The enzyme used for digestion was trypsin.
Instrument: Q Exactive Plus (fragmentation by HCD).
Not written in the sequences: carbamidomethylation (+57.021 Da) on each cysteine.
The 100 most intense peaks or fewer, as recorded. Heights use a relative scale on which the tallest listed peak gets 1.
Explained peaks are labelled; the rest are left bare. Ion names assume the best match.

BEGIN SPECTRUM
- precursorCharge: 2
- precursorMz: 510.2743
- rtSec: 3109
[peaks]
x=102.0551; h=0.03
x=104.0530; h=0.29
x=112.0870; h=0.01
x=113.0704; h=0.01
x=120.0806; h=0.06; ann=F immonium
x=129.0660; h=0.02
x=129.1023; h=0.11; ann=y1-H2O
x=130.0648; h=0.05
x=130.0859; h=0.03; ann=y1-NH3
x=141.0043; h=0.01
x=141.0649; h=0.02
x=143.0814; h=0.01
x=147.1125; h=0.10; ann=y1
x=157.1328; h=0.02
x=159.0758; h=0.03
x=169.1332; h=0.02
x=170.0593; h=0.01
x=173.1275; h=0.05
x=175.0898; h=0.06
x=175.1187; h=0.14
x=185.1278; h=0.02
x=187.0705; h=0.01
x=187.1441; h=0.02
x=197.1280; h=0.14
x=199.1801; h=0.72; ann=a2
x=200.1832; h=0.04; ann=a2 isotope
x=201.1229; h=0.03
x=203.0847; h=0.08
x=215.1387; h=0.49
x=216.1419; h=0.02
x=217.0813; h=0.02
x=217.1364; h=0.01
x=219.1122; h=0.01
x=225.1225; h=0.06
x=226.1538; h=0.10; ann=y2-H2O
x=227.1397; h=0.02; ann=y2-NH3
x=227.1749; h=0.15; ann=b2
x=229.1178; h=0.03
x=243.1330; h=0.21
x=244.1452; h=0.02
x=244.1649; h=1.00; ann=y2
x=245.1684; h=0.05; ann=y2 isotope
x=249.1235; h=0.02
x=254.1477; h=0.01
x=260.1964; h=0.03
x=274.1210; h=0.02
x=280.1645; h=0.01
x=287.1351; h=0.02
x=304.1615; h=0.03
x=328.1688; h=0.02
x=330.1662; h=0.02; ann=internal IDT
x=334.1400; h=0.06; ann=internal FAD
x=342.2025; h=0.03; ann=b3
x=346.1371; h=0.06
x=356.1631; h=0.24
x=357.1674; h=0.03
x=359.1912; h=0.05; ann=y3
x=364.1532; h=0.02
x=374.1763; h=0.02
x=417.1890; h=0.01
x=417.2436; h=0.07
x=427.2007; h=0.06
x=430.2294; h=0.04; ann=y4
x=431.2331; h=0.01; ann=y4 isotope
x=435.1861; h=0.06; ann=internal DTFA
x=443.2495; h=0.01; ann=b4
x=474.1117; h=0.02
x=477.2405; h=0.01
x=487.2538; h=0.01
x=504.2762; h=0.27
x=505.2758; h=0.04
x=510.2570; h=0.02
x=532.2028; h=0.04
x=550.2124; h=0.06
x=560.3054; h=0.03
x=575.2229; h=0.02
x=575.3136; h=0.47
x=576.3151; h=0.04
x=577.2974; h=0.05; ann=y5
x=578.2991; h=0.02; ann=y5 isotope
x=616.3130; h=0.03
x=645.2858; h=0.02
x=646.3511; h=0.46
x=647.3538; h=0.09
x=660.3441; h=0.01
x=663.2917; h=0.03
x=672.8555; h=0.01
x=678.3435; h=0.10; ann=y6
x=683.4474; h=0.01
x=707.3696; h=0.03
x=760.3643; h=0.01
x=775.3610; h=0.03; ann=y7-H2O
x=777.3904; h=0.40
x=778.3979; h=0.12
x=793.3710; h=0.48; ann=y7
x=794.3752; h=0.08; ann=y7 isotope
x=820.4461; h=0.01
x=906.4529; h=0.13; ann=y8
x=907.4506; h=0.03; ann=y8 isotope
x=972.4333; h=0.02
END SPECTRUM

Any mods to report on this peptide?
None.

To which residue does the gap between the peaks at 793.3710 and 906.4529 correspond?
The interval measures 113.0819 and matches leucine or isoleucine (L/I), residue mass 113.0841.

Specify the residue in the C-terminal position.
K = lysine.

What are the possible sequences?
IIDTFADPK
How sure: high
Likely co-fragmented peptide: ELMAASLER, 2+, precursor 510.26. Ions: 175.1187 y1, 243.1330 b2, 304.1615 y2, 374.1763 b3, 417.2436 y3, 504.2762 y4, 575.3136 y5, 646.3511 y6, 777.3904 y7